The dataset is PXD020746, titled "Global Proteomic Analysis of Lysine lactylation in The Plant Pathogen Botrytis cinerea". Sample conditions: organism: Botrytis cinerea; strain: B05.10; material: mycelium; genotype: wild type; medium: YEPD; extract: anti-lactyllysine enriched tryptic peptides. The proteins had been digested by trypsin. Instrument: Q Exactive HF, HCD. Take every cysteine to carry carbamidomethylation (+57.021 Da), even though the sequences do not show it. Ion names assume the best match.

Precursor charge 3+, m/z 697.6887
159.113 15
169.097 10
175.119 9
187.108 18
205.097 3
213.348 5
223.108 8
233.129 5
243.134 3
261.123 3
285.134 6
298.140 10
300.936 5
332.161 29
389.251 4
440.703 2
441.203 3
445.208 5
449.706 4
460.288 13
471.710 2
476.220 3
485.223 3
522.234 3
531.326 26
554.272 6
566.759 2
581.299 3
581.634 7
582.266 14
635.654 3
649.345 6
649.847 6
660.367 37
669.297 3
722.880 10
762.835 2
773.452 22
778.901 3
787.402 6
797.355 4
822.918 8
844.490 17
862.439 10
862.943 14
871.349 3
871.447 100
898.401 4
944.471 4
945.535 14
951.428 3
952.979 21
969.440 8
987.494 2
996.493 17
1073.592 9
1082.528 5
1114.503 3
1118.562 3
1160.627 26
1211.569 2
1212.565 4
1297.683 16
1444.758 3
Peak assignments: 159.113 (a_2), 169.097 (b_2-H2O), 175.119 (y_1), 187.108 (b_2), 233.129 (int. YP-CO), 243.134 (int. IE), 261.123 (int. YP), 285.134 (int. FH), 298.140 (int. PAE), 332.161 (b_3-H2O), 389.251 (y_2), 445.208 (int. PAEF), 460.288 (y_3), 531.326 (y_4), 581.299 (y_15(3+)), 582.266 (int. PAEFH), 635.654 (y_16(3+)), 649.345 (y_11(2+)), 649.847 (y_11(2+) M+1), 660.367 (y_5), 669.297 (int. PAEFHS), 722.880 (y_12(2+)), 773.452 (y_6), 787.402 (y_13(2+)), 822.918 (y_14(2+)), 844.490 (y_7), 862.439 (y_15-H2O(2+)), 862.943 (y_15-H2O(2+) M+1), 871.447 (y_15(2+)), 944.471 (y_16-NH3(2+)), 945.535 (y_8), 952.979 (y_16(2+)), 987.494 (y_17-H2O(2+)), 996.493 (y_17(2+)), 1073.592 (y_9), 1160.627 (y_10), 1297.683 (y_11), 1444.758 (y_12)
Shortlist:
1) VSYPAEFHSQTAIEAAK(+86.04)R	90%
Elemental formula: C93H143N25O30; Theoretical neutral mass: 2090.0433 Da; Explained intensity: 84%; Backbone bonds with an ion: 17 of 17; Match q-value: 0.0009; Measured neutral mass: 2090.044 Da; Stretches of unproven order: none